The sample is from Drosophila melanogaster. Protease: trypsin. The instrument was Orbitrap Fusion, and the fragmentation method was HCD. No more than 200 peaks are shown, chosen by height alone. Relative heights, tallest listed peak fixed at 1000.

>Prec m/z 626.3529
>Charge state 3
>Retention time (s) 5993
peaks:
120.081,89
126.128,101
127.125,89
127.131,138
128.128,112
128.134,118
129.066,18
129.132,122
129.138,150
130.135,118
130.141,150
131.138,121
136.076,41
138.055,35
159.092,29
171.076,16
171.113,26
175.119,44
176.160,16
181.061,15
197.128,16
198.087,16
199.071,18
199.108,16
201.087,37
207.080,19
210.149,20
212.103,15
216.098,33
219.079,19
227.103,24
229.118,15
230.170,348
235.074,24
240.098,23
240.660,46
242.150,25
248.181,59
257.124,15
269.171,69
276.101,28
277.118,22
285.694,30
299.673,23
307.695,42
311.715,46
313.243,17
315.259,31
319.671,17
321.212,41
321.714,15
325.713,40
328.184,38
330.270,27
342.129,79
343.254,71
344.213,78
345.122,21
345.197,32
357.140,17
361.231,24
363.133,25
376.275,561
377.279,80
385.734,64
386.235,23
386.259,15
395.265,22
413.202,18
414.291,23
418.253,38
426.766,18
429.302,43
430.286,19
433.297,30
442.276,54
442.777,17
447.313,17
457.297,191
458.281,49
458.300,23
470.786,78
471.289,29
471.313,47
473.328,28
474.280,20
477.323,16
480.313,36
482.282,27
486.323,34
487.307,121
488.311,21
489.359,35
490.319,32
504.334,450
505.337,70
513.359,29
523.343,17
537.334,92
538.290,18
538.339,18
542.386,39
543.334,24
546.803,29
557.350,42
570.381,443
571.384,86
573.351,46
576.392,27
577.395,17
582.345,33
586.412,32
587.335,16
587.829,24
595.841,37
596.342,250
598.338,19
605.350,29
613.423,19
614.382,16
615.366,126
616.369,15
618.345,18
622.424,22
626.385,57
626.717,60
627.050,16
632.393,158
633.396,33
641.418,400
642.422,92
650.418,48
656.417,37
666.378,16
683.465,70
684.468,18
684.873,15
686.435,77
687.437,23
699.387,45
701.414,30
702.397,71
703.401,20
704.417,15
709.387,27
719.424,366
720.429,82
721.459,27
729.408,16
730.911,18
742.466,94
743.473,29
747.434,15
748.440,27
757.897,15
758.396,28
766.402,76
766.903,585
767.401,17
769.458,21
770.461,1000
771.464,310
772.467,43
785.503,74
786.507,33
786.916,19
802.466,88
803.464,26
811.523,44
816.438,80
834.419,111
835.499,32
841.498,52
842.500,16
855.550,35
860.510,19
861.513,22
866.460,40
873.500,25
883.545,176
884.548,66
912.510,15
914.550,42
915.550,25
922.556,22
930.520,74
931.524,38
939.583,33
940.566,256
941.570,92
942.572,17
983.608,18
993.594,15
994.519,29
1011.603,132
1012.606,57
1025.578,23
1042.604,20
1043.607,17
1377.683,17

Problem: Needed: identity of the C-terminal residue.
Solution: Lysine, i.e. K.

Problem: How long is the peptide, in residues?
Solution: 13 residues in total.

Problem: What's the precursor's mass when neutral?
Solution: A neutral mass of 1876.037 Da follows from (m/z − 1.00728) × 3.

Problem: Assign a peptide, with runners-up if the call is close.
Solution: {"[TMT6plex]-NLLAEIGAM[Oxidation]SQQK[TMT6plex]": 0.90}

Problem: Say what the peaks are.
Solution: [(126.13, "reporter"), (127.13, "reporter"), (127.13, "reporter"), (128.13, "reporter"), (128.13, "reporter"), (129.07, "internal-GA"), (129.13, "reporter"), (129.14, "reporter"), (130.14, "reporter"), (130.14, "reporter"), (131.14, "reporter"), (171.11, "internal-IG"), (198.09, "internal-SQ-H2O"), (201.09, "internal-AE"), (207.08, "internal-M[Oxidation]S-CO"), (216.10, "internal-SQ"), (219.08, "internal-AM[Oxidation]"), (230.17, "intact tag"), (235.07, "internal-M[Oxidation]S"), (242.15, "internal-IGA"), (257.12, "internal-QQ"), (276.10, "internal-GAM[Oxidation]"), (344.21, "b1"), (345.12, "internal-M[Oxidation]SQ-H2O"), (363.13, "internal-M[Oxidation]SQ"), (376.28, "y1"), (377.28, "y1 M+1"), (429.30, "a2"), (457.30, "b2"), (458.30, "b2 M+1"), (486.32, "y2-H2O"), (487.31, "y2-NH3"), (488.31, "y2-NH3 M+1"), (504.33, "y2"), (505.34, "y2 M+1"), (542.39, "a3"), (570.38, "b3"), (571.38, "b3 M+1"), (613.42, "a4"), (614.38, "y3-H2O"), (615.37, "y3-NH3"), (616.37, "y3-NH3 M+1"), (632.39, "y3"), (633.40, "y3 M+1"), (641.42, "b4"), (642.42, "b4 M+1"), (701.41, "y4-H2O"), (702.40, "y4-NH3"), (703.40, "y4-NH3 M+1"), (719.42, "y4"), (720.43, "y4 M+1"), (742.47, "a5"), (743.47, "a5 M+1"), (770.46, "b5"), (771.46, "b5 M+1"), (772.47, "b5 M+2"), (802.47, "y5-CH4SO"), (803.46, "y5-CH4SO M+1"), (855.55, "a6"), (866.46, "y5"), (873.50, "y6-CH4SO"), (883.55, "b6"), (884.55, "b6 M+1"), (922.56, "b7-H2O"), (930.52, "y7-CH4SO"), (931.52, "y7-CH4SO M+1"), (940.57, "b7"), (941.57, "b7 M+1"), (942.57, "b7 M+2"), (983.61, "a8"), (993.59, "b8-H2O"), (994.52, "y7"), (1011.60, "b8"), (1012.61, "b8 M+1"), (1043.61, "y8-CH4SO")]

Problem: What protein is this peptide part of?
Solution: FI01422p (Spn43Ab, A1Z6V5), residues 271 to 283.

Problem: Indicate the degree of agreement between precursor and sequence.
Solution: The calculated m/z is 626.3571, so the error is -6.7 ppm.

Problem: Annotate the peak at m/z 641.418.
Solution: The peak at m/z 641.418 is b4: the first 4 residues (NLLA), charge 1+.